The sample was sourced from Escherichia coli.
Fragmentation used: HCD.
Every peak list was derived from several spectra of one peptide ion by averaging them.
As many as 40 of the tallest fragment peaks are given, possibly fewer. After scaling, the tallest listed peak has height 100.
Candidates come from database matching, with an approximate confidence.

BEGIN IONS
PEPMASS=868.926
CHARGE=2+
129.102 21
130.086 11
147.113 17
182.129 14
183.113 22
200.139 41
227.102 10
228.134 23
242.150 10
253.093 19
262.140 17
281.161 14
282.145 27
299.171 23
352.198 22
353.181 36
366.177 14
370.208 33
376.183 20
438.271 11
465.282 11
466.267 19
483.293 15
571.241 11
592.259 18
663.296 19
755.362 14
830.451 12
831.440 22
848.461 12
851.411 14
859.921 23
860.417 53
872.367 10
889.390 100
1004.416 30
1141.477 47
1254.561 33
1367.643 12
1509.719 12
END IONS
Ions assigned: 147.11 (y1), 262.14 (y2), 376.18 (y3), 592.26 (y5), 663.30 (y6), 889.39 (y8), 1004.42 (y9), 1141.48 (y10), 571.24 (y10++), 1254.56 (y11), 1367.64 (y12), 1509.72 (y14), 755.36 (y14++), 228.13 (b2), 299.17 (b3), 370.21 (b4), 483.29 (b5), 848.46 (b8), 129.10 (y1-H2O), 130.09 (y1-NH3), 872.37 (y8-NH3), 281.16 (b3-H2O), 282.15 (b3-NH3), 352.20 (b4-H2O), 353.18 (b4-NH3), 465.28 (b5-H2O), 466.27 (b5-NH3), 830.45 (b8-H2O), 831.44 (b8-NH3), 200.14 (a2), 859.92 (precursor-H2O++), 860.42 (precursor-NH3++), 227.10 (int. PE), 242.15 (int. VAA), 253.09 (int. HD), 366.18 (int. LHD)
Best hit: QVAAILHDPEASENDK
Chance of being right: 0.99
Next best: none found
Modified residues: none
Backbone bonds with an ion: 12 of 15
Order taken from the database: Q1-V2, P9-E10, S12-E13